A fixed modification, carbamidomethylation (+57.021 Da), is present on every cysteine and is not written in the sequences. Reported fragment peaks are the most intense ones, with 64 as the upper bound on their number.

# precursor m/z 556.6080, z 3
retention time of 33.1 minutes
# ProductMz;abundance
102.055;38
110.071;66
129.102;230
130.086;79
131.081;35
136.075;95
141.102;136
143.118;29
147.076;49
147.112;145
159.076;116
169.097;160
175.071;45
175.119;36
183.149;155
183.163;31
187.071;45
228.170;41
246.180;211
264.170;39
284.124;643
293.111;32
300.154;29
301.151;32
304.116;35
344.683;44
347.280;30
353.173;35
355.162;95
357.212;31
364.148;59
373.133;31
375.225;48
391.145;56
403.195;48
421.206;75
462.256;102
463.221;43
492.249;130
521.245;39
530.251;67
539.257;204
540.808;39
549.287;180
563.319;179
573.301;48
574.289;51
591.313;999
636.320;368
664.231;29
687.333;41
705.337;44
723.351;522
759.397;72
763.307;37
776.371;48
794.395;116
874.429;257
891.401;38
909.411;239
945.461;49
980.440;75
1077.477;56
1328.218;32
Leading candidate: KYEAVPADASSSSEVK
ID confidence: 0.99
Not ruled out: none
Molecular formula: C71H114N18O28
Monoisotopic mass: 1666.8050 Da
Backbone bonds with an ion: 13 of 15
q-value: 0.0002
Protein match: Developmental pluripotency-associated protein 4 (Dppa4, Q8CCG4)
Organism: Mus musculus
Precursor neutral mass: 1666.802 Da
Residues the ladder does not order: K1-E3
Matched peaks: 147.11 -> y1; 246.18 -> y2; 375.23 -> y3; 462.26 -> y4; 549.29 -> y5; 636.32 -> y6; 723.35 -> y7; 794.40 -> y8; 909.41 -> y9; 980.44 -> y10; 539.26 -> y11^2+; 421.21 -> b3; 492.25 -> b4; 591.31 -> b5; 344.68 -> b6^2+; 759.40 -> b7; 874.43 -> b8; 945.46 -> b9; 129.10 -> y1-18; 130.09 -> y1-17; 228.17 -> y2-18; 357.21 -> y3-18; 705.34 -> y7-18; 353.17 -> y7-18^2+; 776.37 -> y8-18; 891.40 -> y9-18; 530.25 -> y11-18^2+; 403.20 -> b3-18; 573.30 -> b5-18; 574.29 -> b5-17; 264.17 -> a2; 563.32 -> a5; 131.08 -> AS-28 internal; 141.10 -> PA-28 internal; 147.08 -> SS-28 internal; 159.08 -> AS internal; 169.10 -> PA internal; 175.07 -> SS internal; 187.07 -> AD internal; 284.12 -> PAD internal; 293.11 -> YE internal; 300.15 -> EAV internal; 304.12 -> SSE internal; 355.16 -> PADA internal; 364.15 -> YEA internal; 391.15 -> SSSE internal; 463.22 -> YEAV internal; 102.06 -> Imm-E; 136.08 -> Imm-Y

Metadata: Biological source: Mus musculus. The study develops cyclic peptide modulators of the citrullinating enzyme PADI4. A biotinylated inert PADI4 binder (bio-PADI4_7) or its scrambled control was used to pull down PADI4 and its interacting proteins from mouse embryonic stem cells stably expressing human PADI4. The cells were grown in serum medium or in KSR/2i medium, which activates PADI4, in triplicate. Recorded for this sample: strain: E14 mouse embryonic stem cells; material: cell lysate; genotype: stable expression of human PADI4; extract: cyclic peptide pull-down. Digestion: trypsin. Which instrument and fragmentation? Q Exactive and HCD.